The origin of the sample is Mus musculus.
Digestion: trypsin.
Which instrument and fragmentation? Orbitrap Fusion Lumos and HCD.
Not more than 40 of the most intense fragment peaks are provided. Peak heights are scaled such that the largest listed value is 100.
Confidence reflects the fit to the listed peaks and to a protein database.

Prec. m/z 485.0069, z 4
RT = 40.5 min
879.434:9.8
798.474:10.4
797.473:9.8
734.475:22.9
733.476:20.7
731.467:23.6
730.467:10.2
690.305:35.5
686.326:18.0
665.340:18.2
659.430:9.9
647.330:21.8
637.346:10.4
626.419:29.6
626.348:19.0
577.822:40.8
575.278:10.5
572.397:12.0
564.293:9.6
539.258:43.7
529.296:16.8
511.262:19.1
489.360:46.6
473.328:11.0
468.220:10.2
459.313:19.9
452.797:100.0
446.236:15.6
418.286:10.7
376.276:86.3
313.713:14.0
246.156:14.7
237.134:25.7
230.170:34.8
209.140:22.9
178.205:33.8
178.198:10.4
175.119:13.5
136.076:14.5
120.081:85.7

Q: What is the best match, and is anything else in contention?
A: HVSSGAFPPSTNEHLK[TMT6plex]
Certainty: secure, 99%

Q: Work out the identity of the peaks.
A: imm. F at 120.081; a2 at 209.140; whole tag at 230.170; b2 at 237.134; y3++ at 313.713; y1 at 376.276; b5 at 468.220; y2 at 489.360; a6 at 511.262; y7++ at 529.296; b6 at 539.258; y8++ at 577.822; y9++ at 626.348; y3 at 626.419; b7 at 686.326

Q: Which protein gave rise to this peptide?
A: Glutaredoxin-3 (Glrx3, Q9CQM9), residues 117 to 132.

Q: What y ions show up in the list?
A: y1, y2, y3, y7, y8 and y9.